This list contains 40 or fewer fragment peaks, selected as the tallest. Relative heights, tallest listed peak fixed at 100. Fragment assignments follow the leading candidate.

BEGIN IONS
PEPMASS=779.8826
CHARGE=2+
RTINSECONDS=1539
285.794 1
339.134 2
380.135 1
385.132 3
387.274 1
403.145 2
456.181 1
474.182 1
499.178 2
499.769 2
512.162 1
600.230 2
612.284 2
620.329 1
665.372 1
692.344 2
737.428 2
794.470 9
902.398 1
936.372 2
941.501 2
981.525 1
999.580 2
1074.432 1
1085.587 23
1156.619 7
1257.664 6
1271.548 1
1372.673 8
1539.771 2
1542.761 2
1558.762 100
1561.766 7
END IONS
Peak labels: [(387.274, "y3 +VIR"), (737.428, "y6 +NHV"), (794.470, "y7 +G"), (1085.587, "y10 +SGF"), (1156.619, "y11 +A"), (1257.664, "y12 +T"), (1372.673, "y13 +D"), (403.145, "b4"), (474.182, "b5 +A"), (936.372, "b10"), (1271.548, "b13 +HVV"), (981.525, "y9-NH3"), (620.329, "y12-H2O++"), (385.132, "b4-H2O"), (456.181, "b5-H2O"), (600.230, "b7-H2O"), (1558.762, "parent")]
Sequence: ADDTASGFGNHVVIR
Chance of being right: 0.99
PTMs: none | Theoretical neutral mass: 1557.7536 Da | Explained intensity: 84% | Cleavages seen: 9 of 14 | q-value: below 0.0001 | From protein: Peptidase family M23 (SAMN05444388_113100, A0A1M6S391) | Order taken from the database: A1-D2, S6-F8, H11-V12, I14-R15

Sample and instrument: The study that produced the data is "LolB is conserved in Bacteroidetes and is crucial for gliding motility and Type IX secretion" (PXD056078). Derived from Flavobacterium johnsoniae. The proteins were cleaved with trypsin. Run on timsTOF Pro.